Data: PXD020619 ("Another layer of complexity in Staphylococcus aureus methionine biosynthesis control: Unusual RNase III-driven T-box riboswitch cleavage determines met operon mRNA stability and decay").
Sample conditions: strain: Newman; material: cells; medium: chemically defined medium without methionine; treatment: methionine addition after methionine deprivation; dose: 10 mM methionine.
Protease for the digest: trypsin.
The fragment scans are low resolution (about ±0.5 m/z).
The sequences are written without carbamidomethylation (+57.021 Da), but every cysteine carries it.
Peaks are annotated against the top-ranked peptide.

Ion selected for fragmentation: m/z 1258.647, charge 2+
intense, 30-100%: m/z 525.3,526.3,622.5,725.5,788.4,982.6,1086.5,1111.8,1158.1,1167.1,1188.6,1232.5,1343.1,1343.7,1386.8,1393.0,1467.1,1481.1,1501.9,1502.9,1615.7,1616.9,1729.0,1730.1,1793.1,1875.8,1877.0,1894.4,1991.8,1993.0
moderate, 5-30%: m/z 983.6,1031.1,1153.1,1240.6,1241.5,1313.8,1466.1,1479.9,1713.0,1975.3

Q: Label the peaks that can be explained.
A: y4 (525.3); y6 (725.5); b7 (788.4); y8 (982.6); y8+i (983.6); y9 (1111.8); b11-18 or y10-18 (1240.6); y10-17 or b11-17 (1241.5); y11 (1386.8); y12 (1501.9); y12+i (1502.9); y13 (1615.7); y13+i (1616.9); y14 (1729.0); y14+i (1730.1); y15 (1875.8); y16 or b17-17 (1975.3)

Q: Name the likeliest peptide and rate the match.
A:
#1 AIPIFVFLNDQFEQETVWGPR(+10.01)	secure, 99%

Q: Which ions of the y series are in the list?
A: y4, y6, y8, y9, y11, y12, y13, y14 and y15.

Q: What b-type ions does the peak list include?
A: b7.

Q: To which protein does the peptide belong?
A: Thioredoxin (NCTC8317_01881, A0AB74Q5Q8), residues 107 to 127 (shared; other genes: 6).

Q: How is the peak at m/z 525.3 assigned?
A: The ion y4 gives the peak at m/z 525.3; it corresponds to the last 4 residues (WGPR), charge 1+.